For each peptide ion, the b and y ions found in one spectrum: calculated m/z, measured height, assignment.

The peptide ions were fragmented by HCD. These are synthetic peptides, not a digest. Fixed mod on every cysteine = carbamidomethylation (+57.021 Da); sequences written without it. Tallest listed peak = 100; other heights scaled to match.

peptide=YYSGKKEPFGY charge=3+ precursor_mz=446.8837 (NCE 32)
182.081	100	y1+
239.103	43	y2+
300.145	13	b5++
327.134	8	b2+
386.171	8	y3+
463.243	13	y8++
483.224	20	y4+
506.759	63	y9++
579.285	6	b10++
588.290	32	y10++
740.361	11	y6+
868.456	3	y7+
925.478	13	y8+
1012.510	9	y9+

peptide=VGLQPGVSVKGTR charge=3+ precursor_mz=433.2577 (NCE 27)
157.097	5	b2+
270.181	4	b3+
324.195	3	y6++
333.188	4	y3+
373.730	2	y7++
398.240	3	b4+
402.240	5	y8++
450.767	100	y9++
461.283	5	y4+
514.796	4	y10++
560.352	3	y5+
571.338	3	y11++
599.849	22	y12++
647.383	11	y6+
746.452	2	y7+
803.473	6	y8+
900.526	28	y9+

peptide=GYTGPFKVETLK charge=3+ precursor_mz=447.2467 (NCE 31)
147.113	38	y1+
221.092	27	b2+
260.197	11	y2+
295.181	2	y5++
322.140	4	b3+
359.229	3	y6++
361.245	14	y3+
432.763	5	y7++
481.289	64	y8++
490.287	16	y4+
509.800	67	y9++
560.324	100	y10++
589.356	28	y5+
641.856	3	y11++
717.451	24	y6+
864.519	17	y7+
961.572	6	y8+
1018.593	3	y9+

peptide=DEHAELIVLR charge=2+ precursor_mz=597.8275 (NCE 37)
175.119	33	y1+
245.077	2	b2+
288.203	7	y2+
382.136	50	b3+
387.271	13	y3+
453.173	12	b4+
475.793	43	y8++
500.355	19	y4+
540.314	2	y9++
582.215	12	b5+
613.440	35	y5+
695.299	8	b6+
742.482	60	y6+
808.384	4	b7+
813.519	100	y7+
950.578	8	y8+

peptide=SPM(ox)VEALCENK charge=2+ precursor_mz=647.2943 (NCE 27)
147.113	8	y1+
185.092	15	b2+
261.156	18	y2+
332.127	15	b3+
390.198	8	y3+
431.196	26	b4+
550.229	31	y4+
555.252	28	y9++
560.238	18	b5+
603.778	100	y10++
631.276	13	b6+
663.313	23	y5+
734.350	46	y6+
744.360	10	b7+
863.393	79	y7+
904.390	3	b8+
962.461	54	y8+
1033.433	5	b9+
1109.497	28	y9+

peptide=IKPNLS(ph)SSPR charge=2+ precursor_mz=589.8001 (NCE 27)
175.119	3	y1+
242.186	30	b2+
272.172	39	y2+
469.211	58	y8++
533.258	19	y9++
566.366	1	b5+
613.234	6	y5+
726.318	5	y6+
907.428	1	b8+
937.414	100	y8+

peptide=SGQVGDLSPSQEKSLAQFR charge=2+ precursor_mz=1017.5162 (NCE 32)
145.061	5	b2+
175.119	9	y1+
273.119	38	b3+
322.187	5	y2+
372.188	11	b4+
429.209	3	b5+
450.246	8	y3+
521.283	15	y4+
544.236	8	b6+
634.367	7	y5+
645.844	24	y11++
657.320	5	b7+
689.360	9	y12++
721.399	17	y6+
744.352	4	b8+
745.902	10	y13++
803.415	5	y14++
831.926	9	y15++
849.494	15	y7+
881.460	8	y16++
978.537	12	y8+
1106.595	6	y9+
1193.627	10	y10+
1290.680	100	y11+
1377.712	46	y12+
1490.796	16	y13+
1605.823	4	y14+
1662.845	24	y15+
1761.913	3	y16+

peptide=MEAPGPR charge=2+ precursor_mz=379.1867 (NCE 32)
175.119	12	y1+
213.627	30	y4++
249.145	1	y5++
261.090	61	b2+
272.172	5	y2+
329.193	13	y3+
332.127	8	b3+
426.246	100	y4+
497.283	93	y5+
626.326	52	y6+

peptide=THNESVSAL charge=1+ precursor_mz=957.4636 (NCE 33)
239.114	100	b2+
353.157	47	b3+
482.199	39	b4+
569.231	37	b5+
668.300	18	b6+
755.332	12	b7+
826.369	8	b8+

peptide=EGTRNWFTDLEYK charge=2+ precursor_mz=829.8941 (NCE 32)
147.113	36	y1+
310.176	85	y2+
439.219	11	y3+
444.220	6	b4+
446.209	3	b7++
552.303	23	y4+
554.246	23	b9++
558.263	4	b5+
610.788	3	b10++
667.330	6	y5+
675.310	3	b11++
744.342	9	b6+
765.373	14	y12++
768.377	8	y6+
891.411	14	b7+
915.446	5	y7+
992.458	8	b8+
1101.525	4	y8+
1107.485	100	b9+
1215.568	2	y9+
1220.569	23	b10+
1349.612	73	b11+
1512.675	13	b12+